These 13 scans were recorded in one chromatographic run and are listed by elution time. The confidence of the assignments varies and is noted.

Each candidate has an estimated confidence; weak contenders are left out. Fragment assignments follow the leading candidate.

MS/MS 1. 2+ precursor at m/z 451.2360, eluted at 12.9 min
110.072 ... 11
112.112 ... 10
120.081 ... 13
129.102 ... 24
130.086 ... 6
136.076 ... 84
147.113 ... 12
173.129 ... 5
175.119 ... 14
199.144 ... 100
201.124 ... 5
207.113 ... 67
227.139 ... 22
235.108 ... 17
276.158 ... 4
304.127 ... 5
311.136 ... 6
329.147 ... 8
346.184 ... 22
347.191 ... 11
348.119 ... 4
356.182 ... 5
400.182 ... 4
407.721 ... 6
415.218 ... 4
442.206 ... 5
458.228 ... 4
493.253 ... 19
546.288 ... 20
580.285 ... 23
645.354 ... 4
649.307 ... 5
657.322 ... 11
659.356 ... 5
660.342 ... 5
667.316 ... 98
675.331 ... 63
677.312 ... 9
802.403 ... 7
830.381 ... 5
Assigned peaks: 199.14: a2, 675.33: y6, 129.10: y1-H2O, 227.14: b2, 546.29: y5, 147.11: y1, 657.32: y6-H2O, 347.19: y3, 329.15: int(EAQ), 311.14: int(EAQ-H2O), 130.09: y1-NH3, 356.18: b3, 458.23: y4-NH3, 276.16: y2, 400.18: int(EAQA)
Proposed sequence: [+26.0157]-SLEAQAEK (medium)

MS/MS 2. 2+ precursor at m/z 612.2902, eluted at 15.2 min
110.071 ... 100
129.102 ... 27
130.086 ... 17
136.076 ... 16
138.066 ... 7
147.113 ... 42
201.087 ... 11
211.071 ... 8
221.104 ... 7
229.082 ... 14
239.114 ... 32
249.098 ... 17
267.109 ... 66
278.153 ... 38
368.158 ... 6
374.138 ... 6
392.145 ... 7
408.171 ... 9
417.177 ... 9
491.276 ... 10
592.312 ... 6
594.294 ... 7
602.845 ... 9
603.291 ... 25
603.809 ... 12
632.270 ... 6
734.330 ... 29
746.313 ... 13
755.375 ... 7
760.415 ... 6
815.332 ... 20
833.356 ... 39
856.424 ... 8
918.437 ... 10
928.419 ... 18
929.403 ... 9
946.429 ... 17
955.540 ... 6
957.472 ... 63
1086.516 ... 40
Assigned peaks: 110.07: imm H, 267.11: b2, 957.47: y8, 147.11: y1, 1086.52: y9, 278.15: y2, 239.11: a2, 129.10: y1-H2O, 603.29: parent-H2O 2+, 815.33: b7-H2O, 928.42: b8-H2O, 249.10: b2-H2O, 946.43: b8, 130.09: y1-NH3, 136.08: imm Y, 746.31: b6, 918.44: a8, 408.17: b7-H2O 2+, 929.40: b8-NH3, 417.18: b7 2+, 856.42: y7, 755.38: y6, 592.31: y5, 632.27: b5, 368.16: b3
Proposed sequence: HETTYNSIMK (high)

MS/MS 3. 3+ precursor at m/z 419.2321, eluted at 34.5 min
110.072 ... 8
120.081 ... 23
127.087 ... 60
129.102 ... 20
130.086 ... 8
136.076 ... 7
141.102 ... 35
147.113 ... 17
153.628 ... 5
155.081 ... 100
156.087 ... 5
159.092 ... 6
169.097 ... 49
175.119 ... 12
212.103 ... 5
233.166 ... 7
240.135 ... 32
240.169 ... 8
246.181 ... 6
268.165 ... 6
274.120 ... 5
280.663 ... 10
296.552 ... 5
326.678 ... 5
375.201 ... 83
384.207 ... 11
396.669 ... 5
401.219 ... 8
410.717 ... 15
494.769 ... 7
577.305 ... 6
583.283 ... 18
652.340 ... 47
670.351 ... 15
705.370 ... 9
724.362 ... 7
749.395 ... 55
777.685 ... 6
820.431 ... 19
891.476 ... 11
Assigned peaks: no ion series assigned
Proposed sequence: no peptide assigned

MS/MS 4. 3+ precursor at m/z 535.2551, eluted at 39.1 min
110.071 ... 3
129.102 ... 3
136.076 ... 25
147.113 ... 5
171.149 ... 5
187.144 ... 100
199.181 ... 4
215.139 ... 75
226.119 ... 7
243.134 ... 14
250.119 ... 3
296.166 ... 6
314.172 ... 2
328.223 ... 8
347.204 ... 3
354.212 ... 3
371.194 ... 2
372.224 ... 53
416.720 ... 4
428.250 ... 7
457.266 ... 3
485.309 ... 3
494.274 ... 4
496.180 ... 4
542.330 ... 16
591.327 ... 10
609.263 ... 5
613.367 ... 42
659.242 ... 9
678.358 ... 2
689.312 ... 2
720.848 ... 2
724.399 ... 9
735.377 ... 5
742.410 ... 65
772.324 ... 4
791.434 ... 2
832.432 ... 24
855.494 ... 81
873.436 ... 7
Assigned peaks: 136.08: imm Y, 832.43: y8, 591.33: y5, 659.24: b5, 296.17: y5 2+, 735.38: y7, 416.72: y8 2+, 772.32: b6, 494.27: y4, 110.07: imm H, 347.20: y3, 720.85: y13 2+, 678.36: y6
Proposed sequence: YN[+0.9840]DQHIPGSPFTAR (fairly high)
Protein's organism: Mus musculus

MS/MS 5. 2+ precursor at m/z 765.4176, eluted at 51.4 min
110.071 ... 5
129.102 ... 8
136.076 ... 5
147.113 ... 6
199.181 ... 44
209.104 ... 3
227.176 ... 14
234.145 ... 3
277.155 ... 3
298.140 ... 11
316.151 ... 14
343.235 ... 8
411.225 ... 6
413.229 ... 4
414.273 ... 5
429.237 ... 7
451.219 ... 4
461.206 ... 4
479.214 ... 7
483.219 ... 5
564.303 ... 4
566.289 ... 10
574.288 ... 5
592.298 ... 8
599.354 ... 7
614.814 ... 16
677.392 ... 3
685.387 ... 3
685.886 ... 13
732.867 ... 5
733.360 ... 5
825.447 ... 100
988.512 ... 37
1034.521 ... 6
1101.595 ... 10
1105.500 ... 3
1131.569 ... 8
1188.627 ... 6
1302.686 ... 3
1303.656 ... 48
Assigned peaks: 825.45: y8, 1303.66: y12, 199.18: a2, 988.51: b9, 227.18: b2, 316.15: int(IN[+0.9840]S), 298.14: int(IN[+0.9840]S-H2O), 1101.60: y10, 343.24: y3, 129.10: y1-H2O, 599.35: y6, 429.24: b4, 479.21: int(N[+0.9840]SLY), 411.23: b4-H2O, 1188.63: y11, 147.11: y1, 483.22: int(PEGQA), 414.27: y4, 136.08: imm Y, 413.23: y8 2+, 277.16: int(LY)
Proposed sequence: LIN[+0.9840]SLYPEGQAPVK (high)
Protein's organism: Mus musculus

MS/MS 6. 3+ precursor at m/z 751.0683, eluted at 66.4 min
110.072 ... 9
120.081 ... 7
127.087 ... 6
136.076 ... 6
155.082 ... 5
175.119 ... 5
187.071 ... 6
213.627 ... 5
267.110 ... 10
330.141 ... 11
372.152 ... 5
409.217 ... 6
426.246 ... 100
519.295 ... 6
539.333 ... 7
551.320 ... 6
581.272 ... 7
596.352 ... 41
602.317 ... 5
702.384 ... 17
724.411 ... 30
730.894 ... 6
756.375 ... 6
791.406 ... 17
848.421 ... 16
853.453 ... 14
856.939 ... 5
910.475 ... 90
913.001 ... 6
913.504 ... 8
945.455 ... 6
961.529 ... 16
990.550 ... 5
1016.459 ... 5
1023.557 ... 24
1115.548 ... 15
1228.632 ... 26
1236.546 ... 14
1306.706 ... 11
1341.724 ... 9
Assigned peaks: 426.25: y4, 910.48: y9, 596.35: y6, 724.41: y7, 1228.63: b14, 1023.56: y10, 702.38: y14 2+, 791.41: b9, 848.42: b10, 961.53: y20 2+, 1115.55: b13, 853.45: y8, 1306.71: y13, 330.14: b4, 1341.72: b15, 913.50: y19 2+ 13C, 539.33: y5, 581.27: b7, 409.22: y4-NH3, 519.30: int(PPGPIG), 551.32: int(PP[+15.9949]GLIG), 730.89: y15 2+, 187.07: int(GE), 913.00: y19 2+, 127.09: int(GP-CO), 372.15: int(GEQG), 213.63: y4 2+, 155.08: int(GP), 175.12: y1
Proposed sequence: GSQGPPGPIGPP[+15.9949]GLIGEQGIPGPR (medium)

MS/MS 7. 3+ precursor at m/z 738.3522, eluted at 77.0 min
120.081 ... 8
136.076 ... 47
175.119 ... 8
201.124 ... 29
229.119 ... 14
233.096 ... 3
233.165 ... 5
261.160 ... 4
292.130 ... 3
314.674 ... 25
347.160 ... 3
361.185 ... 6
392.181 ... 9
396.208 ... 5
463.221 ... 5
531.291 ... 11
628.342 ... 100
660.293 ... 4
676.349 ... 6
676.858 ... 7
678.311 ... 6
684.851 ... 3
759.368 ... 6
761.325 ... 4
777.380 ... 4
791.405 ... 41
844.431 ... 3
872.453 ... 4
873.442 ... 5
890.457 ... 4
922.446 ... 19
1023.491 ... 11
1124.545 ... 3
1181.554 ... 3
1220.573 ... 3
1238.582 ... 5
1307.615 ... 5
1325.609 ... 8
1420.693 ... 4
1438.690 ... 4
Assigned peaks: no ion series assigned
Proposed sequence: not identified

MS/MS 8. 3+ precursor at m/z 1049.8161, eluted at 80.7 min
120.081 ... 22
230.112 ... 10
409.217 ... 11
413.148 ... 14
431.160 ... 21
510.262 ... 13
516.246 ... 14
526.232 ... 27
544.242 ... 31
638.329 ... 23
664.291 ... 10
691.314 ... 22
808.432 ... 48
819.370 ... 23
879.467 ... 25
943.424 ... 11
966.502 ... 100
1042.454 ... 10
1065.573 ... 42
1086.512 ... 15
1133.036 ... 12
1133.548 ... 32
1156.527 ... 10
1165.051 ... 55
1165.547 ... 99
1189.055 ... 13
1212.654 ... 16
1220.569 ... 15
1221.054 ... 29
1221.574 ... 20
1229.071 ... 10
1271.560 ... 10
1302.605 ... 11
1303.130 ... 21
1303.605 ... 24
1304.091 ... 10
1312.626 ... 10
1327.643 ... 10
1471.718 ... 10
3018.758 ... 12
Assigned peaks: 1165.55: y21 2+ 13C, 1165.05: y21 2+, 544.24: b5, 526.23: b5-H2O, 1303.61: b12-NH3, 819.37: b7, 120.08: imm F, 691.31: b6, 431.16: b4, 1220.57: y22-NH3 2+, 1086.51: y9, 413.15: b4-H2O, 516.25: a5, 1302.61: y23 2+, 1229.07: y22 2+, 1156.53: y21-NH3 2+
Proposed sequence: CPETLFQPSFIGM[+15.9949]ESAGIHETTYNSIMK (low); alternatively CPETLFQP[+15.9949]SFIGMESAGIHETTYNSIMK (very low)
These differ only in where the modification sits.

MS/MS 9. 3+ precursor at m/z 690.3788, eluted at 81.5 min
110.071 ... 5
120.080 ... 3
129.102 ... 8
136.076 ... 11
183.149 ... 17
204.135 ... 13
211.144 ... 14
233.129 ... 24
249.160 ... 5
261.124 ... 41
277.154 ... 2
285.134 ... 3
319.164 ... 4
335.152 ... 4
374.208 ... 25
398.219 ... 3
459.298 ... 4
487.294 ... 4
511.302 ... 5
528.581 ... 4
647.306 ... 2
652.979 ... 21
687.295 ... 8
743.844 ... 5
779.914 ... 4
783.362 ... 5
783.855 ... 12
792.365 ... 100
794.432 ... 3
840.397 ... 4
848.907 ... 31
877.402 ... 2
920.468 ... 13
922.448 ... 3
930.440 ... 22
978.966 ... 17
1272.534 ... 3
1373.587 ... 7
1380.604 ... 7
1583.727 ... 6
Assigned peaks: 920.47: y7, 110.07: imm H, 511.30: b4, 335.15: y2, 779.91: y12 2+, 120.08: imm F, 285.13: b2, 398.22: b3, 794.43: b6
Proposed sequence: HFLIPWVQKPIIFDC[+57.0215]R (medium)

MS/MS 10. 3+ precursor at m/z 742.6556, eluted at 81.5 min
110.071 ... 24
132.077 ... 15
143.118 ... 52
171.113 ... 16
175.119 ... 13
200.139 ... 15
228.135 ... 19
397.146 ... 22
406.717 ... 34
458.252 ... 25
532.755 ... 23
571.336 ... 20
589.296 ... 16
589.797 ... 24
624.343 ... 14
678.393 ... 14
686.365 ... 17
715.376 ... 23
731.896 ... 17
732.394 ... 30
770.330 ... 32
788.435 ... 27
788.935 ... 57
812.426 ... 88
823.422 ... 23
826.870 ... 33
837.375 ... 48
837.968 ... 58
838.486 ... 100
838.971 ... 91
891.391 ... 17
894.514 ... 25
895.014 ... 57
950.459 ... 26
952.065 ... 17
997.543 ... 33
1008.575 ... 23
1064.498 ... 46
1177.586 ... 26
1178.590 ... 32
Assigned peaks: 143.12: a2, 826.87: y12 2+, 770.33: y11 2+, 458.25: y3, 110.07: imm H, 823.42: y6, 571.34: y4, 686.37: y5, 891.39: y13 2+, 171.11: b2, 175.12: y1
Proposed sequence: GLNC[+57.0215]ELC[+57.0215]MDFYHDLPWR (high)
Protein's organism: Mus musculus

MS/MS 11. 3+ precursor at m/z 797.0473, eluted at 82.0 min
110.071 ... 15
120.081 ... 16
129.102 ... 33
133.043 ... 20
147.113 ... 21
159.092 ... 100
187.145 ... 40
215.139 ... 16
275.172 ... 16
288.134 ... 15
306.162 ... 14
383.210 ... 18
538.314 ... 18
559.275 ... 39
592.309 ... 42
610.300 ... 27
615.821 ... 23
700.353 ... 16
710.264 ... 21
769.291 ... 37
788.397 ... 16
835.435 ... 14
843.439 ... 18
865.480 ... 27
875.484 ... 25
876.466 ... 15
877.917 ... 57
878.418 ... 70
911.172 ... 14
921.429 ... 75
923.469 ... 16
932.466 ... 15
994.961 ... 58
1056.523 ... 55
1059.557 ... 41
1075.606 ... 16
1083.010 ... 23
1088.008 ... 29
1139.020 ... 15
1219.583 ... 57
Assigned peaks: 159.09: imm W, 921.43: y17 2+, 878.42: y16 2+ 13C, 994.96: y18 2+, 877.92: y16 2+, 187.15: a2, 129.10: y1-H2O, 1088.01: y19 2+, 865.48: y7, 147.11: y1, 538.31: y9 2+, 383.21: b3-H2O, 275.17: y2, 215.14: b2, 120.08: imm F, 1075.61: y9, 288.13: int(TW)
Proposed sequence: LTWFSPEDDGGSPITNYVIQK with a sodium ion in place of a proton (+21.982 Da); the site is not settled (low)

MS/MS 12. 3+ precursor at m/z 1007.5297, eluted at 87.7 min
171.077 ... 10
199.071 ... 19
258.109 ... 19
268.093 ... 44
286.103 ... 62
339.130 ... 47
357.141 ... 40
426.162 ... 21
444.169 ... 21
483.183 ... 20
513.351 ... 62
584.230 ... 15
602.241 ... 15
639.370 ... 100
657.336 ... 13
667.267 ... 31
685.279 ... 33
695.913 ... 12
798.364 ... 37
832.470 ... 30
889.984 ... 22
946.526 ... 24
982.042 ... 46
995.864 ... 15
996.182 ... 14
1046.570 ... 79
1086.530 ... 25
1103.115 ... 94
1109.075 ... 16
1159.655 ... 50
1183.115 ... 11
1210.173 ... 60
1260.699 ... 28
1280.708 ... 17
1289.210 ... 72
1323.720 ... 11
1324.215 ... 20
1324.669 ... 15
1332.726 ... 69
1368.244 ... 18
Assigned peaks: 639.37: y11 2+, 1103.12: y19 2+, 1046.57: y18 2+, 1289.21: y23 2+, 1332.73: y24 2+, 286.10: b3, 513.35: y4, 1210.17: y21 2+, 1159.66: y20 2+, 339.13: b4-H2O, 982.04: y17 2+, 268.09: b3-H2O, 357.14: b4, 798.36: b9-H2O, 685.28: b8-H2O, 832.47: y14 2+, 1260.70: y22 2+, 946.53: y16 2+, 889.98: y15 2+, 426.16: b5-H2O, 444.17: b5, 1324.22: y24-NH3 2+, 483.18: b6-H2O, 258.11: a3, 199.07: b2, 1368.24: y25 2+, 584.23: b7-H2O, 602.24: b7, 695.91: y12 2+, 1323.72: y24-H2O 2+, 171.08: a2
Proposed sequence: [+26.0157]-DGSASGTTLLEALDC[+57.0215]ILPPTRPTDKPLR (fairly high)
Protein's organism: Mus musculus

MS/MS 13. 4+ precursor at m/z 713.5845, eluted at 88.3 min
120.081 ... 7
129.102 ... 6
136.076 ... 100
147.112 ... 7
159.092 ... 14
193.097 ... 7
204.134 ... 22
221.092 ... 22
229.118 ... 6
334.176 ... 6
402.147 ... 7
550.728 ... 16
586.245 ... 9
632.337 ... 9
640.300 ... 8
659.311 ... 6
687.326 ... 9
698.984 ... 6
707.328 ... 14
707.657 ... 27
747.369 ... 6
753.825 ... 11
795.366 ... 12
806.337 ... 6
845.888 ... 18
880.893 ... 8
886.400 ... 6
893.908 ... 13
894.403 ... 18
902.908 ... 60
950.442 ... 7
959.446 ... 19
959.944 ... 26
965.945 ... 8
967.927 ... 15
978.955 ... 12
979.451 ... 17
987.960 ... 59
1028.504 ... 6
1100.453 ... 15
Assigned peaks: 136.08: imm Y, 902.91: y14-H2O 2+, 550.73: y8 2+, 1100.45: y8, 159.09: imm W, 586.25: y9 2+, 120.08: imm F, 1028.50: b9, 229.12: b2
Proposed sequence: EVIQSDGLWLVEFYAPWC[+57.0215]GHC[+57.0215]QR picked at isotope +1 (low)

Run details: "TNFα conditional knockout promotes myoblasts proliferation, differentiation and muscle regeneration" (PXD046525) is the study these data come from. The analysed material came from Mus musculus. Sample conditions: material: primary myoblasts; genotype: floxed control (Tnf flox); time: 2 days differentiation; extract: nuclear protein fraction. Peptides were generated by digestion with trypsin. Measured on Orbitrap Exploris 480 (HCD).